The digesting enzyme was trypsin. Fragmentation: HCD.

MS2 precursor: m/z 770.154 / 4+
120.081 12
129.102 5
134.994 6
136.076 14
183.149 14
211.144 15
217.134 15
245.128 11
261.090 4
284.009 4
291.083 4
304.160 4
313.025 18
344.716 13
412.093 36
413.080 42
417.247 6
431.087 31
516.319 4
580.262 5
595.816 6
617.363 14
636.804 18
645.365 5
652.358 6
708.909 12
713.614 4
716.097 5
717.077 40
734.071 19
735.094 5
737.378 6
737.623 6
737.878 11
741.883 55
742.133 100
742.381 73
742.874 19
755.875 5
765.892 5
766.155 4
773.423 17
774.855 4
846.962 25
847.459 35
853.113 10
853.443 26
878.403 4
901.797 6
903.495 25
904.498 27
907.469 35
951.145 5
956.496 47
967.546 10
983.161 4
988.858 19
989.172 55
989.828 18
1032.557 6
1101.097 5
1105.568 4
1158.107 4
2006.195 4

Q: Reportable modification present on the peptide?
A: Negative.

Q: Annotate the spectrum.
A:
  344.716 y5++
  595.816 y9++
  652.358 y10++ +I
  708.909 y11++ +L
  773.423 y12++ +E
  846.962 y13++ +F
  903.495 y14++ +L
  967.546 y15++ +K
  645.365 y15+++
  734.071 y17+++ +HE
  1158.107 y18++ +D
  853.113 y20+++ +NQ
  907.469 y21+++ +Y
  956.496 y22+++ +F
  988.858 y23+++ +P
  741.883 y23++++
  211.144 b2+ +LP
  878.403 b7+
  636.804 b10++ +HEK
  183.149 a2+
  765.892 precursor-NH3++++
  120.081 imm(F)
  136.076 imm(Y)
  742.133 y23++++ 13C
  742.381 y23++++ 13C2
  847.459 y13++ 13C
  853.443 y20+++ 13C

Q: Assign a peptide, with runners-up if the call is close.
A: LPFYNQDHEKLFELILMEEIRFPR, probability 99%